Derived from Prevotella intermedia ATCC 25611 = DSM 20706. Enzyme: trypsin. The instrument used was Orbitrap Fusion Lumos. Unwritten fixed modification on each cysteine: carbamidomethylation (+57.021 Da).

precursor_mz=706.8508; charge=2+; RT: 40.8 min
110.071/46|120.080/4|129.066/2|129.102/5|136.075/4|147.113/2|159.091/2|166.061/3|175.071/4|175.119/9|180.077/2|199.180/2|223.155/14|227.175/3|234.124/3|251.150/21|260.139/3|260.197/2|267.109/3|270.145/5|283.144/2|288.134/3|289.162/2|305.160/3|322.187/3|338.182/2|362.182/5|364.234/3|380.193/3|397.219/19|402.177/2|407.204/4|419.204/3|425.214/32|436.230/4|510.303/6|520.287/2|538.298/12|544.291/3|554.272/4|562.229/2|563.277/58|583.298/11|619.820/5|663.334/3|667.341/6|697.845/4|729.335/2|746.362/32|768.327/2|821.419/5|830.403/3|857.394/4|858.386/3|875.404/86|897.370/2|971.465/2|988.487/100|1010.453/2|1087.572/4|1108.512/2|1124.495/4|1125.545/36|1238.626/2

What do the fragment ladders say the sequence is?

Precursor m/z 706.8508, charge 2+, neutral mass 1411.687 Da.

y ions read from the C-terminal end; the starting point is water plus a proton (19.018):
y1 175.119: +156.101 = R
y2 322.187: +147.068 = F
y3 436.230: +114.043 = N
y4 583.298: +147.068 = F
y5 746.362: +163.064 = Y
y6 875.404: +129.042 = E
y7 988.487: +113.083 = L/I
y8 1125.545: +137.058 = H
y9 1238.626: +113.081 = L/I
Gap from the last y ion to MH+: 174.07 = a gap consistent with S + S

Reading from the N-terminal end, the b series starts at a proton (1.007):
b2 175.071: +174.064 = a gap consistent with S + S
b4 425.214: +250.143 = a gap that fits H + L/I (order open)
b5 538.298: +113.084 = L/I
b6 667.341: +129.043 = E
b7 830.403: +163.062 = Y

These singly charged ions give only part of the sequence: [174.064]LHLEYFNFR. Mass does not tell L from I, so L stands for either.

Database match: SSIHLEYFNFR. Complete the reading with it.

174.064: SS, 174.064 by calculation
Its calculated mass is 1411.688 Da, and the precursor gives 1411.687.

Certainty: secure
Peak identities: Imm-H 110.071; Imm-F 120.080; Imm-Y 136.075; b2 175.071; y1 175.119; internal IH-CO 223.155; internal IH 251.150; b3-H2O 270.145; y2-NH3 305.160; y2 322.187; internal SIH 338.182; internal HLE-H2O 362.182; internal IHL 364.234; internal HLE 380.193; a4 397.219; b4-H2O 407.204; y3-NH3 419.204; b4 425.214; y3 436.230; a5 510.303; b5-H2O 520.287; b5 538.298; y8-H2O 2+ 554.272; y8 2+ 563.277; y4 583.298; y9 2+ 619.820; y10 2+ 663.334; b6 667.341; prec-H2O 2+ 697.845; y5-NH3 729.335; y5 746.362; b7 830.403; y6-H2O 857.394; y6 875.404; y7-NH3 971.465; y7 988.487; y8-NH3 1108.512; y8 1125.545; y9 1238.626